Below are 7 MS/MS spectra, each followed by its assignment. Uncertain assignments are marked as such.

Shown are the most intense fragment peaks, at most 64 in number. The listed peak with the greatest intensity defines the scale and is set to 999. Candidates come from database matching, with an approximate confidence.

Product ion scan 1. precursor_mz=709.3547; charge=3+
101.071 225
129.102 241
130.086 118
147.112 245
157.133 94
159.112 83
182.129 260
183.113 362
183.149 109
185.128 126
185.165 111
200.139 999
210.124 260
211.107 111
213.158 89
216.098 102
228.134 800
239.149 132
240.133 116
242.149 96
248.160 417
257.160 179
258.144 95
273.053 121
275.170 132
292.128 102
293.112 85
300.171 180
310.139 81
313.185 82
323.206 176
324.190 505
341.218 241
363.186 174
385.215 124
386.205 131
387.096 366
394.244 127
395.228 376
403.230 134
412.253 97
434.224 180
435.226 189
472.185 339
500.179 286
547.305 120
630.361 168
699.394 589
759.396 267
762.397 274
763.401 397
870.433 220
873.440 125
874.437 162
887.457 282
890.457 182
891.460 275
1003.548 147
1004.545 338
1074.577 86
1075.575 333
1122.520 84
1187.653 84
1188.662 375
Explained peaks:
y(1): 147.112
y(2): 275.170
y(3): 403.230
y(5): 630.361
y(6): 759.396
y(7): 887.457
b(2): 273.053
b(3): 387.096
b(4): 500.179
y(1)-H2O: 129.102
y(1)-NH3: 130.086
y(2)-H2O: 257.160
y(2)-NH3: 258.144
y(3)-NH3: 386.205
y(7)-NH3: 870.433
y(7)-H2O++: 435.226
b(10)-H2O: 1122.520
a(4): 472.185
immonium Q: 101.071
Top candidate: C[Pyro-carbamidomethyl]ENIQKPLSSVQENIQQK (0.75)
Observed mass: 2125.042 Da

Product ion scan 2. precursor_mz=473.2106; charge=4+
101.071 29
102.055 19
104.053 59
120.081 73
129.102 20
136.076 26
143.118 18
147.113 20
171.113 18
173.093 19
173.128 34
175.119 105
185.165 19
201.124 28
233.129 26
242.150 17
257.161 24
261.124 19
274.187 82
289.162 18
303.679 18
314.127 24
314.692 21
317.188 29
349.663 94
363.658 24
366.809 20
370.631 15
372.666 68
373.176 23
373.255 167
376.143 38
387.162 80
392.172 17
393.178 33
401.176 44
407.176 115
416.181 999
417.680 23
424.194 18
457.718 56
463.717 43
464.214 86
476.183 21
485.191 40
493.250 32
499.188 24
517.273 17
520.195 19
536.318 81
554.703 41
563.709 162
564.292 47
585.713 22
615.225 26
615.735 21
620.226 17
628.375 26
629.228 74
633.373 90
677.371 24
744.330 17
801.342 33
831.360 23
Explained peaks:
y(1): 175.119
y(2): 274.187
y(3): 373.255
y(4): 536.318
y(5): 633.373
y(5)++: 317.188
b(3): 387.162
b(8)++: 499.188
b(9)++: 563.709
b(10)++: 629.228
y(2)-NH3: 257.161
b(9)-H2O++: 554.703
b(10)-H2O++: 620.226
immonium Q: 101.071
immonium E: 102.055
immonium M: 104.053
immonium F: 120.081
immonium Y: 136.076
Top candidate: DRDPEAQFEMPYVVR and a calcium ion in place of two protons (+37.947 Da), position not fixed by the fragments (0.90)
Protein's organism: Homo sapiens
Observed mass: 1888.813 Da

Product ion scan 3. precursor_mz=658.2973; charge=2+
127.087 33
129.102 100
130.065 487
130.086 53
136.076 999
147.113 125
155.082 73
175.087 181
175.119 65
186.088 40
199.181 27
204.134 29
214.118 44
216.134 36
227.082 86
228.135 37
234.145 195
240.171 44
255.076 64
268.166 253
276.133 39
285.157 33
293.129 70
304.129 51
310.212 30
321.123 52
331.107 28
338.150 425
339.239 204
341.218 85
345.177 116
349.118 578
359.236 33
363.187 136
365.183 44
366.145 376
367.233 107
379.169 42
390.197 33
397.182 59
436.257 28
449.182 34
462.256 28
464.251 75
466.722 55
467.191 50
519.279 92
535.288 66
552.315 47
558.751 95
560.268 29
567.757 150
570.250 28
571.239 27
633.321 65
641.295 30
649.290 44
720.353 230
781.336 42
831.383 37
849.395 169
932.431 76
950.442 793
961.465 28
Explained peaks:
y(1): 147.113
y(2): 234.145
y(3): 363.187
y(4): 462.256
y(5): 519.279
y(6): 633.321
y(7): 720.353
y(8): 849.395
y(9): 950.442
b(2): 366.145
b(3): 467.191
y(1)-H2O: 129.102
y(1)-NH3: 130.086
y(2)-H2O: 216.134
y(3)-H2O: 345.177
y(8)-H2O: 831.383
y(9)-H2O: 932.431
y(9)-H2O++: 466.722
y(10)-H2O++: 567.757
b(3)-H2O: 449.182
a(2): 338.150
precursor-H2O++: 649.290
internal W[Oxidation]T-CO: 276.133
internal W[Oxidation]T: 304.129
immonium Y: 136.076
Top candidate: YW[Oxidation]TESNGVESK (0.75)
Observed mass: 1314.580 Da

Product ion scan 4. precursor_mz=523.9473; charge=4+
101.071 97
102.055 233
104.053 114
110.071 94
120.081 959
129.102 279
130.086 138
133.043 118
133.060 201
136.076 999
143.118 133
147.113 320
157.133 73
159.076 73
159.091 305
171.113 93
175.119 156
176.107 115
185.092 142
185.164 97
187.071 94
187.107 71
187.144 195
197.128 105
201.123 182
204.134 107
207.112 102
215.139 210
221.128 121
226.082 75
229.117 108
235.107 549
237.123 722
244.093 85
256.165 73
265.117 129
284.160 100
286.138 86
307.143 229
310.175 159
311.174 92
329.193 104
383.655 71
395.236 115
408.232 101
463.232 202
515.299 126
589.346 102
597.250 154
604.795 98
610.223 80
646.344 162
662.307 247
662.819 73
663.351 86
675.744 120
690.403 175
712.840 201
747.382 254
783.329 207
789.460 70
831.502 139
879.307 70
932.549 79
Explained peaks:
y(1): 147.113
y(2): 307.143
y(4): 463.232
y(11)++: 675.744
y(14)++: 879.307
b(2): 265.117
y(1)-H2O: 129.102
y(1)-NH3: 130.086
a(2): 237.123
internal EGV: 286.138
immonium E: 102.055
immonium M: 104.053
immonium C(cam): 133.043
immonium Y: 136.076
Top candidate: TYADYESVNEC[Carbamidomethyl]MEGVC[Carbamidomethyl]K + a potassium ion in place of a proton (+37.956 Da) (site open) (0.40)
Observed mass: 2091.760 Da

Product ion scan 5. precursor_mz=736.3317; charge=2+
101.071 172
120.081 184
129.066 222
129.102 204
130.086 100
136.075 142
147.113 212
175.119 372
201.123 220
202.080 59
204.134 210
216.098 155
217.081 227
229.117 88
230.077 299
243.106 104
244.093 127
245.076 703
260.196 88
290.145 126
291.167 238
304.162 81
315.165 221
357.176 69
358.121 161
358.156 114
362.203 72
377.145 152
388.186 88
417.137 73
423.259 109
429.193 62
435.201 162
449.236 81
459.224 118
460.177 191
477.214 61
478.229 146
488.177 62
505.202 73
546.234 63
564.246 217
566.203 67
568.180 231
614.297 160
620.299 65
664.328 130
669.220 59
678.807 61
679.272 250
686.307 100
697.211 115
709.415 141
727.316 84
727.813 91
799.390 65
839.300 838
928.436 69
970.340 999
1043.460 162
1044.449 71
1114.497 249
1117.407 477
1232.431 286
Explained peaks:
y(1): 147.113
y(2): 204.134
y(3): 291.167
y(4): 362.203
y(5): 449.236
y(7): 664.328
y(9): 928.436
y(10): 1043.460
y(11): 1114.497
y(12)++: 614.297
y(13)++: 678.807
b(2): 245.076
b(3): 358.156
b(4): 429.193
y(1)-H2O: 129.102
y(1)-NH3: 130.086
a(2): 217.081
precursor-H2O++: 727.316
precursor-NH3++: 727.813
internal ASG: 216.098
Top candidate: DELADEITNSASGK plus a sodium ion in place of a proton (+21.982 Da), site not determined (0.90)
Protein's organism: Homo sapiens
Observed mass: 1470.649 Da

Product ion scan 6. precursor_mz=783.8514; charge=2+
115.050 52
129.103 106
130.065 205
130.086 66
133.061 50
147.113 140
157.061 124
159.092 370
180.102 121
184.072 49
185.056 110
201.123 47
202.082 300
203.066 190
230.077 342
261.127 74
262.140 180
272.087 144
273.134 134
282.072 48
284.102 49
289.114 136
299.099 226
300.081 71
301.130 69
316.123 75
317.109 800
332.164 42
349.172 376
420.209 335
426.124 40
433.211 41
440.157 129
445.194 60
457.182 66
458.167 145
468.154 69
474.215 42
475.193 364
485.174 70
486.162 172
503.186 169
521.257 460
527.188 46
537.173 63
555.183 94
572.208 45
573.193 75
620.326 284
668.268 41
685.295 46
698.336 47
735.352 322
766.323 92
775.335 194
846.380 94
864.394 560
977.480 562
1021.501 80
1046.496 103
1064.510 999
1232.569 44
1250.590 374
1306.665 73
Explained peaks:
y(1): 147.113
y(2): 262.140
y(3): 349.172
y(4): 420.209
y(5): 521.257
y(6): 620.326
y(7): 735.352
y(8): 864.394
y(9): 977.480
y(10): 1064.510
y(11): 1250.590
b(2): 203.066
b(3): 317.109
b(4): 503.186
y(1)-H2O: 129.103
y(1)-NH3: 130.086
y(8)-H2O: 846.380
y(10)-H2O: 1046.496
y(11)-H2O: 1232.569
b(2)-H2O: 185.056
b(3)-H2O: 299.099
b(3)-NH3: 300.081
b(4)-H2O: 485.174
b(4)-NH3: 486.162
b(5)-H2O: 572.208
b(5)-NH3: 573.193
b(6)-H2O: 685.295
a(3): 289.114
a(4): 475.193
precursor-NH3++: 775.335
internal SL: 201.123
internal N[Deamidated]N-CO: 202.082
internal N[Deamidated]N: 230.077
internal NW-CO: 273.134
internal NW: 301.130
internal SLED: 445.194
immonium W: 159.092
Top candidate: SN[Deamidated]NWSLEDVTASDK (0.60); else SNN[Deamidated]WSLEDVTASDK (0.40)
These differ only in where the modification sits.
Protein's organism: Homo sapiens
Observed mass: 1565.688 Da

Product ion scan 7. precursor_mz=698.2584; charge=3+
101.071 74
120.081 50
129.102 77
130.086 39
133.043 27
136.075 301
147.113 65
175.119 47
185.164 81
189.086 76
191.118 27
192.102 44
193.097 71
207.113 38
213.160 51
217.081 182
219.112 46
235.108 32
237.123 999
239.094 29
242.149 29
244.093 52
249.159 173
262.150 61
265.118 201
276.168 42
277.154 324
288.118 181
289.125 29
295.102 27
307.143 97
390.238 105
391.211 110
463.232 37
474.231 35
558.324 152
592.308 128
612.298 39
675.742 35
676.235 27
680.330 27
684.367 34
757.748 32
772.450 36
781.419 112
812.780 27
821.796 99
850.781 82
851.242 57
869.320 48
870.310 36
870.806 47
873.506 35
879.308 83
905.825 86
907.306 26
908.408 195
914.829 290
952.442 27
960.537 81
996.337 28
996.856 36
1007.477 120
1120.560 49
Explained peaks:
y(1): 147.113
y(2): 307.143
y(4): 463.232
y(11)++: 675.742
y(13)++: 821.796
y(14)++: 879.308
y(15)++: 914.829
b(2): 265.118
y(1)-H2O: 129.102
y(1)-NH3: 130.086
y(14)-H2O++: 870.310
y(15)-H2O++: 905.825
a(2): 237.123
internal ES-CO: 189.086
internal YA-CO: 207.113
internal ES: 217.081
internal YA: 235.108
immonium C(cam): 133.043
immonium Y: 136.075
y(14)-H2O++ iso1: 870.806
Top candidate: TYADYESVNEC[Carbamidomethyl]MEGVC[Carbamidomethyl]K with a calcium ion in place of two protons (+37.947 Da) (unlocalised) (0.40)
Observed mass: 2091.753 Da

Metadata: Sample species: Homo sapiens. Experimental condition: strain: HEK293T; material: cell lysate; extract: anti-FLAG immunoprecipitate, 3×FLAG peptide eluate; time: 48 h after transfection. Proteins were proteolysed with trypsin. Spectra were acquired by HCD fragmentation; the instrument was Q Exactive HF.